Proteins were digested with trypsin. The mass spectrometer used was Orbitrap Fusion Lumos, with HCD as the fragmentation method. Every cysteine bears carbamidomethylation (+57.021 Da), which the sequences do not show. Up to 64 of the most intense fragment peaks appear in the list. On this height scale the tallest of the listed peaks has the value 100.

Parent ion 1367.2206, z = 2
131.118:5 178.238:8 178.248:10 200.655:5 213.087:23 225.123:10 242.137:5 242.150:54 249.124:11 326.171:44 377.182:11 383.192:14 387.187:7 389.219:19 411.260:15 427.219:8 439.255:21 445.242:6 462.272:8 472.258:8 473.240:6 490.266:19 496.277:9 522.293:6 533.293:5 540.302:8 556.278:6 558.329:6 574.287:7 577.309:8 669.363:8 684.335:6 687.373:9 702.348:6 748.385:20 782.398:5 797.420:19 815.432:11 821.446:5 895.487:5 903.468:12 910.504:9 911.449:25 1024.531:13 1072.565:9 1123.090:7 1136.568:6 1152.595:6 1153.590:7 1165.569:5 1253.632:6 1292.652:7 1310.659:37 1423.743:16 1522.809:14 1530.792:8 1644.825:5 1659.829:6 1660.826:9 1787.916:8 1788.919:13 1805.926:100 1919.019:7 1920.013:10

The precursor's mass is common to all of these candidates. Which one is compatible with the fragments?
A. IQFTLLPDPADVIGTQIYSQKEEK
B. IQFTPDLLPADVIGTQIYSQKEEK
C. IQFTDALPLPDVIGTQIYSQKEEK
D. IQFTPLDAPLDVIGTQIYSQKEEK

B, namely IQFTPDLLPADVIGTQIYSQKEEK.

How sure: 0.99
Fragment annotation:
* 213.087 = int. PD
* 225.123 = b(2)-17
* 242.150 = b(2)
* 249.124 = int. FT
* 326.171 = int. PDL
* 377.182 = int. QFT
* 383.192 = int. PADV
* 387.187 = y(3)-18
* 389.219 = b(3)
* 427.219 = int. TPDL
* 439.255 = int. PDLL
* 462.272 = a(4)
* 472.258 = b(4)-18
* 473.240 = b(4)-17
* 490.266 = b(4)
* 496.277 = int. PADVI
* 533.293 = y(4)
* 684.335 = b(6)-18
* 702.348 = b(6)
* 748.385 = y(6)
* 797.420 = b(7)-18
* 815.432 = b(7)
* 903.468 = y(16)^2
* 910.504 = b(8)-18
* 911.449 = y(7)
* 1024.531 = y(8)
* 1152.595 = y(9)
* 1153.590 = y(9) isotope
* 1253.632 = y(10)
* 1292.652 = y(11)-18
* 1310.659 = y(11)
* 1423.743 = y(12)
* 1522.809 = y(13)
* 1787.916 = y(16)-18
* 1788.919 = y(16)-17
* 1805.926 = y(16)
* 1919.019 = y(17)
* 1920.013 = y(17) isotope